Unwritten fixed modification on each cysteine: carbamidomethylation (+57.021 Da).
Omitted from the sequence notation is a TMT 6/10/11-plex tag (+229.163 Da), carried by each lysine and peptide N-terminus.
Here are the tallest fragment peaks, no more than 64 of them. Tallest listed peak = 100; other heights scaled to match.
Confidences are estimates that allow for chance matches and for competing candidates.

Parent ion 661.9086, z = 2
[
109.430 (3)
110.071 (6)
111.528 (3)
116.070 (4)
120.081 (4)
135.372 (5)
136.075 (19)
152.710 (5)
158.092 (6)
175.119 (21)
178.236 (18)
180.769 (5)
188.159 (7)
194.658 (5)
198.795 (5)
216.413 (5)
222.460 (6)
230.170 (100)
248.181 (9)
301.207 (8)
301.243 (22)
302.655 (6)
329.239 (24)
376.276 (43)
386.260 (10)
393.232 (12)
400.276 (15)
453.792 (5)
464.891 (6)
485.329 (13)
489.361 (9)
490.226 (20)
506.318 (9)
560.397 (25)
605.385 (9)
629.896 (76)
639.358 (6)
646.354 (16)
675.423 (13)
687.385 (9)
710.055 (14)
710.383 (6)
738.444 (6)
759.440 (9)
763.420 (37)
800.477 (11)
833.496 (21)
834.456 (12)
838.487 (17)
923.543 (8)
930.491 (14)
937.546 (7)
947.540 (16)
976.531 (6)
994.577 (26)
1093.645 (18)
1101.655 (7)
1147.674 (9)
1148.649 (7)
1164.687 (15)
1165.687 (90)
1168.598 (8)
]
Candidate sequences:
  VGVYDALK, 99%
Calculated monoisotopic mass: 1321.8011 Da | Share of listed intensity explained: 40% | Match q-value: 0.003 | Protein: Malate dehydrogenase, cytoplasmic (MDH1, Q7YRU4) | Protein positions: 207-214 | Measured neutral mass: 1321.803 Da | Specificity: one end was not made by the enzyme | Stretches of unproven order: none
Assigned peaks:
ion	m/z
imm Y	136.075
cleaved tag	230.170
a1	301.243
b1	329.239
y1	376.276
b2	386.260
b3	485.329
y2	489.361
y3	560.397
y4	675.423
b5	763.420
b6	834.456
y5	838.487
b7	947.540
y7	994.577

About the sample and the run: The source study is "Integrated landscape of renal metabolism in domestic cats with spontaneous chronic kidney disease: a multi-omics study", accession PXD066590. Sample: Felis catus. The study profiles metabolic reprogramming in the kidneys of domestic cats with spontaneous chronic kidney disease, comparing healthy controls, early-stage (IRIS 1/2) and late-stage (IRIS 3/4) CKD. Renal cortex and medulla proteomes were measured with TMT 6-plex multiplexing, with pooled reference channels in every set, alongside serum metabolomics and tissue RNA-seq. Recorded for this sample: material: kidney cortex. The proteins had been digested by trypsin. The instrument was Orbitrap Fusion Lumos.